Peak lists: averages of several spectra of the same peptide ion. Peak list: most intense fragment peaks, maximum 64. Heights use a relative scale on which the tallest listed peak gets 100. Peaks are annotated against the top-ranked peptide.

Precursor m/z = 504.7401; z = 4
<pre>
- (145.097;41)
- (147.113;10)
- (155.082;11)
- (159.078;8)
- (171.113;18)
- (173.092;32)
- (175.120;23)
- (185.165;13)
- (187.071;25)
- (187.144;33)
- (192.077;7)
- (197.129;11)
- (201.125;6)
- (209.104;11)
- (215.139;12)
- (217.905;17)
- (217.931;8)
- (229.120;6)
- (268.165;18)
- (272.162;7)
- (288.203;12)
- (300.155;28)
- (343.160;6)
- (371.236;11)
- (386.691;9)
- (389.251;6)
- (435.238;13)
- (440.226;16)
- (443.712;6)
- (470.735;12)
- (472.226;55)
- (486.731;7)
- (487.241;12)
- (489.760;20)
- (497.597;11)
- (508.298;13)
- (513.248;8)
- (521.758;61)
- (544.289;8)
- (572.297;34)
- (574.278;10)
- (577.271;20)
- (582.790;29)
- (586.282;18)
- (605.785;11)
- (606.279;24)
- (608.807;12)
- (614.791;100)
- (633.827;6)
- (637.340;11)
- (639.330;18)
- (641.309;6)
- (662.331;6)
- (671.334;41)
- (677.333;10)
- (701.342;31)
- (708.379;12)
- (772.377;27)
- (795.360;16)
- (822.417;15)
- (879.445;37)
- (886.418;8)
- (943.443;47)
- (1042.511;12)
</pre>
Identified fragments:
  175.120 y1
  288.203 y2
  435.238 y3
  572.297 y4
  701.342 y5
  772.377 y6
  386.691 y6 2+
  886.418 y7
  443.712 y7 2+
  943.443 y8
  472.226 y8 2+
  1042.511 y9
  521.758 y9 2+
  586.282 y10 2+
  614.791 y11 2+
  671.334 y12 2+
  187.071 b2
  371.236 y3-CH4SO
  508.298 y4-CH4SO
  637.340 y5-CH4SO
  708.379 y6-CH4SO
  822.417 y7-CH4SO
  879.445 y8-CH4SO
  440.226 y8-CH4SO 2+
  489.760 y9-CH4SO 2+
  513.248 y9-NH3 2+
  577.271 y10-H2O 2+
  582.790 y11-CH4SO 2+
  605.785 y11-H2O 2+
  606.279 y11-NH3 2+
  639.330 y12-CH4SO 2+
  662.331 y12-H2O 2+
  159.078 a2
  145.097 int(AT-CO)
  155.082 int(AT-H2O)
  171.113 int(LG)
  173.092 int(AT)
  187.144 int(TL-CO)
  197.129 int(TL-H2O)
  201.125 int(EV-CO)
  215.139 int(TL)
  229.120 int(EV)
  272.162 int(TLG)
  300.155 int(LGE)
  343.160 int(GEVG)
Putative peptide: ADC(cam)RATLGEVGNAEHM(ox)LR
Estimated confidence: 0.98
Mods: carbamidomethylation on C3 and oxidation on M16; Formula: C80H134N28O29S2; Monoisotopic mass: 2014.9313 Da; Explained intensity: 83%; Cleavages seen: 13 of 17; Residues the ladder does not order: A1-D2, C3-T6

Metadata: Taxon: Escherichia coli. Fragmented using HCD.